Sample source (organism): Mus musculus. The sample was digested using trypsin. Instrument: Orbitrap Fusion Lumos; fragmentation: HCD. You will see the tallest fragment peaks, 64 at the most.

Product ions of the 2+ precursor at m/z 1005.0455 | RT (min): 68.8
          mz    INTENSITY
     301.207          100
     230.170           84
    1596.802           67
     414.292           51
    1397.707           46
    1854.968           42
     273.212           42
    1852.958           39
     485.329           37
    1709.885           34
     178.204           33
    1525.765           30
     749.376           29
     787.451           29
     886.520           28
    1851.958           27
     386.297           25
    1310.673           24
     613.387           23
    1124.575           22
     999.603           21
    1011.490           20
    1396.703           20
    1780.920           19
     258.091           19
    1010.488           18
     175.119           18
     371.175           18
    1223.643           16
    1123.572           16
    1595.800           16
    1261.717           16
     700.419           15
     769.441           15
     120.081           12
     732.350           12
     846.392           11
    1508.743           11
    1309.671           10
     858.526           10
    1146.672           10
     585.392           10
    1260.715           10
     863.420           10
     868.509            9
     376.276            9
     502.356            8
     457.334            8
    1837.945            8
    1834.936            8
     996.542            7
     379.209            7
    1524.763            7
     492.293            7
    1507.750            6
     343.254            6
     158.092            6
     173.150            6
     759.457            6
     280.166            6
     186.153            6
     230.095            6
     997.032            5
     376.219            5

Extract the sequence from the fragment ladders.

The precursor at m/z 1005.0455 with charge 2+ has a neutral mass of 2008.076 Da.

Beginning at water plus a proton (19.018), read the y ions from the C-terminus:
y1 175.119: +156.101 = R
y3 379.209: +204.090 = a gap that fits F + G (order open)
y4 492.293: +113.084 = L/I
y6 749.376: +257.083 = a gap that fits C(+57.02) + P, or E + Q (order open)
y7 863.420: +114.044 = N
y8 1010.488: +147.068 = F
y9 1123.572: +113.084 = L/I
y? 1309.671: +186.099 = a gap that fits W, or S + V (order open)
y? 1396.703: +87.032 = S
y? 1524.763: +128.060 = Q
y? 1595.800: +71.037 = A
Last y ion to whole peptide (MH+): 413.28 = a gap that fits A + L/I, after taking off the terminal +229.16 (order open)

Starting from a proton (1.007), the b series reads from the N-terminus:
b1 301.207: +300.200 = A with the terminal +229.16
b2 414.292: +113.085 = L/I
b3 485.329: +71.037 = A
b4 613.387: +128.058 = Q
b5 700.419: +87.032 = S
b6 787.451: +87.032 = S
b7 886.520: +99.069 = V
b8 999.603: +113.083 = L/I
b9 1146.672: +147.069 = F
b10 1260.715: +114.043 = N

Putting the steps together: (+229.16)-ALAQSSVLFN{257.083}L{204.090}R. This is not a full sequence. Any L could be I.

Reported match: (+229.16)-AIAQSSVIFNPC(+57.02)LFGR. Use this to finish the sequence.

Gap 257.083 -> PC(+57.02) (257.083)
Gap 204.090 -> FG (204.090)
Its calculated mass is 2008.077 Da, and the precursor gives 2008.076.

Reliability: high, 99%
Peak annotations: 175.12 y_1 +R | 379.21 y_3 +FG | 492.29 y_4 +L | 749.38 y_6 +PC(+57.02) | 863.42 y_7 +N | 1010.49 y_8 +F | 1123.57 y_9 +I | 1309.67 y_11 +SV | 1396.70 y_12 +S | 1524.76 y_13 +Q | 1595.80 y_14 +A | 301.21 b_1 +(+229.16)-A | 414.29 b_2 +I | 485.33 b_3 +A | 613.39 b_4 +Q | 700.42 b_5 +S | 787.45 b_6 +S | 886.52 b_7 +V | 999.60 b_8 +I | 1146.67 b_9 +F | 1260.72 b_10 +N | 158.09 y_1-17 | 732.35 y_6-17 | 846.39 y_7-17 | 769.44 b_6-18 | 868.51 b_7-18 | 273.21 a_1 | 386.30 a_2 | 457.33 a_3 | 585.39 a_4 | 759.46 a_6 | 858.53 a_7 | 230.10 int. PC(+57.02)-28 | 258.09 int. PC(+57.02) | 371.18 int. PC(+57.02)L | 120.08 imm F | 230.17 tag ion | 1011.49 y_8 13C | 1124.58 y_9 13C